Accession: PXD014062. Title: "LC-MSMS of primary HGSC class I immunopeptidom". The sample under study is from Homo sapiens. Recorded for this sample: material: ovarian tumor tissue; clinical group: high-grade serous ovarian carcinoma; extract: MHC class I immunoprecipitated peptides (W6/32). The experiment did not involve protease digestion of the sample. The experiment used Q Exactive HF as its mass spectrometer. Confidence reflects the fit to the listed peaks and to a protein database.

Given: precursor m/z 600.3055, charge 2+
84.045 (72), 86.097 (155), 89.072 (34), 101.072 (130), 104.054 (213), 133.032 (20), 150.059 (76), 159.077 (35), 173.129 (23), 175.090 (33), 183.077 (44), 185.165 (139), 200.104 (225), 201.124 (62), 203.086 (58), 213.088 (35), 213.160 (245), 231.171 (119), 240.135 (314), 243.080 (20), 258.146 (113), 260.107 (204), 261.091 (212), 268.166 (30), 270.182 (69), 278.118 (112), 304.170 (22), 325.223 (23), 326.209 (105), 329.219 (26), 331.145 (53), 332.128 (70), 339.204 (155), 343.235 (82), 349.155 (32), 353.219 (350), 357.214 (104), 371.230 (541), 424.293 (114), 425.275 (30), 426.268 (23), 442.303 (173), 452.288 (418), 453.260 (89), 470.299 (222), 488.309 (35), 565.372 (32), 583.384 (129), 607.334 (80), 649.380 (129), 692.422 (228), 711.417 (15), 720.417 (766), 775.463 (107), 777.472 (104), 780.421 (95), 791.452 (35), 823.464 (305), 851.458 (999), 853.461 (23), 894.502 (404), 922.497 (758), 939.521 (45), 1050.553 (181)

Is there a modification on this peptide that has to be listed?
No.

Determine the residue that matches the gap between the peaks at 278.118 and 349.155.
Observed difference: 71.037. Matching residue: alanine (A). Residue mass: 71.037.

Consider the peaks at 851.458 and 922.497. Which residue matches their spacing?
That is a gap of 71.039, so it matches alanine (A) (residue mass 71.037).

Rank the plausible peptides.
APRQPGLMAQM [confident, 99%]

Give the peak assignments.
m/z 150.059: y1 +M
m/z 278.118: y2 +Q
m/z 349.155: y3 +A
m/z 453.260: b4
m/z 607.334: b6 +PG
m/z 304.170: b6²⁺
m/z 720.417: b7 +L
m/z 851.458: b8 +M
m/z 922.497: b9 +A
m/z 1050.553: b10 +Q
m/z 260.107: y2-H2O
m/z 261.091: y2-NH3
m/z 331.145: y3-H2O
m/z 332.128: y3-NH3
m/z 692.422: a7
m/z 823.464: a8
m/z 894.502: a9
m/z 268.166: int. PGL
m/z 649.380: int. PRQPGL
m/z 84.045: immonium Q-NH3
m/z 86.097: immonium L/I
m/z 101.072: immonium Q
m/z 104.054: immonium M

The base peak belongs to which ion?
m/z 851.458 is assigned as b8, that is, the first 8 residues (APRQPGLM), charge 1+.

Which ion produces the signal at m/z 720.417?
The ion b7 gives the peak at m/z 720.417; it corresponds to the first 7 residues (APRQPGL), charge 1+.